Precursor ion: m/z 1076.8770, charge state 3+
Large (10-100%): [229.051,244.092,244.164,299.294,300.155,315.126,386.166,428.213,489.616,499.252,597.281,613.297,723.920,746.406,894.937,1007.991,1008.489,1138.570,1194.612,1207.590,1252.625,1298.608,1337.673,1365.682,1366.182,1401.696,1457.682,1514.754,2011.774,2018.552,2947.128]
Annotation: 746.41 is y8, 1207.59 is y12, 1514.75 is y15, 1007.99 is y21²⁺, 1194.61 is y24²⁺, 1365.68 is y28²⁺, 300.16 is b3, 428.21 is b4, 499.25 is b5, 613.30 is b7, 1008.49 is y21²⁺ M+1
Peptide: AIDQAGGIDLFLGGIGTDGHIAFNEPGSSLASK
Posterior probability: 0.90
Modified residues: none; Formula: C142H222N38O48; Theoretical neutral mass: 3227.6099 Da; Share of listed intensity explained: 38%; Backbone bonds with an ion: 9 of 32; Observed mass: 3227.609 Da; Order not shown by the fragments: A1-D3, I8-D9, L10-L12, G13-D18, G19-I21, A22-E25, P26-K33

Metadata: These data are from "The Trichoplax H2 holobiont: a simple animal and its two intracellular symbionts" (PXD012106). Origin (species): Trichoplax sp. H2. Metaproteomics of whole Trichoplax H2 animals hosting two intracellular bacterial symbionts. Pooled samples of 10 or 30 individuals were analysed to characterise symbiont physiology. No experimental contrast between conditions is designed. Proteolysis: trypsin. The instrument in this experiment was Q Exactive; ions were fragmented by HCD.